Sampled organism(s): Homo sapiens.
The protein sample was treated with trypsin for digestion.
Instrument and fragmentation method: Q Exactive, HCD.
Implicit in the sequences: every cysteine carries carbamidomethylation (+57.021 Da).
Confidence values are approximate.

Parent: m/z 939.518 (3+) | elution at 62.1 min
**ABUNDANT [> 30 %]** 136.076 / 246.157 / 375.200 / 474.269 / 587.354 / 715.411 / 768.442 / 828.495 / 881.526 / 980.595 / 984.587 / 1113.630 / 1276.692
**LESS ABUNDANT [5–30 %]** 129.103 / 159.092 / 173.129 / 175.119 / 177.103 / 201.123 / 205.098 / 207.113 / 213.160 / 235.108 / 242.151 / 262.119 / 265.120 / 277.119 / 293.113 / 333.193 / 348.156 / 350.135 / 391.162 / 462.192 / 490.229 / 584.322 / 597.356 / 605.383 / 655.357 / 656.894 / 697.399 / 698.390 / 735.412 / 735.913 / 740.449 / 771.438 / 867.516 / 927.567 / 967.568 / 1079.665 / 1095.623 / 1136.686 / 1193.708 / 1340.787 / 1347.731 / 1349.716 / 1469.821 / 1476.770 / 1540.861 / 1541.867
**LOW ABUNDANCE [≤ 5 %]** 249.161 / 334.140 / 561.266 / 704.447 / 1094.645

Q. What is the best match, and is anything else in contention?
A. IYGIHALLVVGGFEAYEGVLQLVEAR
Confidence: almost certain, 99%

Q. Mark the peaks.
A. 984.587 [y9], 828.495 [y7], 1113.630 [y10], 715.411 [y6], 980.595 [b9], 375.200 [y3], 1276.692 [y11], 881.526 [b8], 246.157 [y2], 136.076 [imm. Y], 587.354 [y5], 768.442 [b7], 474.269 [y4], 1079.665 [b10], 1193.708 [b12], 175.119 [y1], 655.357 [b6], 1347.731 [y12], 927.567 [y8], 277.119 [int FE], 293.113 [int YE], 1541.867 [b15 isotope], 350.135 [int YEG], 1540.861 [b15], 242.151 [int LQ], 391.162 [int GGFE], 1476.770 [y13], 1136.686 [b11], 1469.821 [b14], 177.103 [int GF-CO], 207.113 [int AY-CO], 967.568 [y9-NH3], 262.119 [int GGF], 1095.623 [y10-H2O], 698.390 [y6-NH3], 205.098 [int GF], 235.108 [int AY], 735.913 [b14^2+ isotope], 1340.787 [b13], 735.412 [b14^2+], 348.156 [int FEA], 740.449 [a7], 584.322 [b5], 697.399 [y6-H2O], 597.356 [b12^2+], 213.160 [int LV], 265.120 [int YE-CO], 249.161 [a2], 334.140 [int GFE]

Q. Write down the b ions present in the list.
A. b5, b6, b7, b8, b9, b10, b11, b12, b13, b14 and b15.

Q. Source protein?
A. ATP-dependent 6-phosphofructokinase, liver type (PFKL, P17858), residues 486 to 511.

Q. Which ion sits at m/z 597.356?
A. The peak at m/z 597.356 is the ion b12^2+, which here means the first 12 residues (IYGIHALLVVGG), charge 2+.

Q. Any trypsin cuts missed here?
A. No missed sites.